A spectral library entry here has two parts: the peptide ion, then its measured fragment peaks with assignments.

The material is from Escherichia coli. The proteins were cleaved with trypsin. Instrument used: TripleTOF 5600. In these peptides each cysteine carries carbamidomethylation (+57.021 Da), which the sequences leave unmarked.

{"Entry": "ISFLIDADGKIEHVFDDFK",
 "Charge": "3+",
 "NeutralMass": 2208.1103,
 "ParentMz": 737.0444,
 "masses": [86.096,120.081,129.102,186.125,199.077,199.187,201.119,207.110,229.122,233.165,241.092,294.182,330.182,348.193,409.213,433.289,461.273,524.240,599.292,600.296,655.311,671.295,672.315,684.317,693.326,720.345,770.371,809.388,818.382,824.398,850.447,858.427,874.932,907.463,931.481,958.473,1005.010,1036.481,1041.494,1048.519,1049.035,1057.535,1149.539,1228.578,1322.593,1334.745,1341.650,1342.602,1455.697,1489.683,1520.733,1749.482,2009.032,2209.113],
 "heights": [39,19,24,12,12,13,16,16,16,19,14,62,47,48,12,16,28,14,13,16,13,16,16,13,13,16,27,12,49,12,12,16,43,14,16,31,36,19,13,25,16,13,21,13,8,13,8,12,8,8,22,14,31,100],
 "label": ["L/I immonium","F immonium","y1-H2O","internal GK","","","","","","","","y2","b3-H2O","b3","y3","","b4","y4","","","","y5","","","","","y6","y14-H2O++","y14++","","","","y15++","","y16++","b17++","y17++","y8","","y18++","","","y9","","","","","","","","y13","","y17","precursor"]}
Assignment confidence: 99%

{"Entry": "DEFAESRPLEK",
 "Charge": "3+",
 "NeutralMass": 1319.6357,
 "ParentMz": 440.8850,
 "masses": [84.083,102.059,110.073,120.081,129.103,181.060,191.114,199.069,201.091,217.085,227.118,245.077,258.147,269.091,340.183,355.179,360.193,365.293,416.216,444.226,454.269,486.285,488.206,497.262,506.240,546.320,555.321,557.286,583.324,591.301,594.320,601.334,626.258,626.365,676.361,683.347,694.345,712.356,712.435,729.423,730.395,737.409,755.412,783.397,801.417,840.443,858.472,886.484,902.470,902.533,911.500,929.505,929.512,930.455,1076.573],
 "heights": [17,33,13,100,18,50,37,27,13,80,31,33,20,13,20,11,14,18,13,17,13,30,8,8,10,20,28,10,34,10,7,23,8,7,8,10,10,28,10,80,17,10,25,17,18,11,57,7,7,8,7,37,37,11,10],
 "label": ["","","","F immonium","y1-H2O","","","","","a2","","b2","y2-H2O","","","","","","","","","y4","","","","","","","","","","","","","","","","","","y6","","","","","","y7-H2O","y7","","","","y8-H2O","y8","","","y9"]}
Assignment confidence: 99%

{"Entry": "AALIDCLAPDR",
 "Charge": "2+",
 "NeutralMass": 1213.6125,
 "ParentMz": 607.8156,
 "masses": [86.090,112.043,136.057,143.081,152.052,175.110,199.176,211.143,227.169,228.162,256.161,276.064,318.143,341.252,342.203,369.246,370.162,387.199,389.146,422.078,458.234,460.195,466.279,480.234,484.267,491.545,501.302,502.235,520.052,525.893,525.915,529.275,531.224,536.776,536.795,571.308,571.333,573.289,616.330,626.308,644.307,644.326,686.364,715.350,731.343,731.362,731.396,737.437,757.368,757.414,800.077,828.433,846.326,846.363,846.394,846.436,898.025,941.467,959.431,959.462,959.493,1072.524,1072.568,1196.601],
 "heights": [9,2,4,3,5,5,5,8,2,2,31,2,6,7,5,6,5,35,3,2,29,2,2,3,3,3,2,2,3,5,4,2,3,6,2,5,10,2,2,3,3,2,2,3,6,19,4,2,3,8,3,9,3,35,100,6,4,3,3,22,30,2,11,2],
 "label": ["","","","b2","","","","","","","b3","","","a4","internal LID","b4","","y3","internal IDC","","y4","","","y8++","","","","internal LIDC","","","","","","y9++","","y5","","","","b6-H2O","b6","","","","y6","","","","","","","b8","","y7","","","","y8-H2O","","y8","","","",""]}
Assignment confidence: 99%

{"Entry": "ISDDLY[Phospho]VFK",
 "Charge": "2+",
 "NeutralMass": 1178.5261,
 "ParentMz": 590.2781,
 "masses": [86.090,112.047,136.061,152.047,152.058,173.127,226.101,284.101,294.180,304.157,428.032,431.171,490.176,508.004,514.270,516.265,548.266,636.273,659.367,660.325,661.996,663.308,737.411,749.364,750.350,751.361,758.315,864.415,905.366,979.403,979.427,979.458,1066.444,1066.464,1066.493,1163.505],
 "heights": [100,31,50,69,31,20,19,19,47,38,52,19,20,25,19,33,27,38,19,19,20,45,20,38,56,56,19,56,25,44,38,62,94,88,45,12],
 "label": ["","","","","","a2","","","y2","","","b4","","","","","","y4","","","","","","y5","","","","","","","y7","","y8","","",""]}
Assignment confidence: 99%

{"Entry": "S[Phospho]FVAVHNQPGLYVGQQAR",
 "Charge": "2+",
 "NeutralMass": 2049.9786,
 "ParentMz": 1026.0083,
 "masses": [152.053,306.041,316.168,330.061,351.198,380.160,386.129,387.202,414.127,428.033,439.124,446.239,457.111,486.260,502.279,527.214,542.280,543.058,559.289,623.343,734.389,737.381,754.415,812.434,813.424,821.431,835.349,865.434,963.402,968.525,977.013,977.040,1088.588,1088.642,1122.676,1123.651,1151.565,1163.539,1199.655,1216.667,1222.615,1230.546,1295.634,1330.662,1330.725,1394.756,1467.688,1467.774,2352.311,2450.245],
 "heights": [12,13,18,12,12,18,12,18,12,12,12,12,38,12,18,12,12,18,18,22,34,16,19,16,18,19,13,18,22,34,100,94,54,44,12,12,18,12,18,18,13,12,12,16,44,12,16,35,29,75],
 "label": ["","","b3-H3PO4","","","","","b4-H3PO4","","","","","","","y4","","","","y5","","y13++","b7-H3PO4","","","","y7","b7","b8-H3PO4","b8","","precursor-H3PO4++","","y10","","","","","","","y11","","b11","b12-H3PO4","y12","","","","y13","",""]}
Assignment confidence: 99%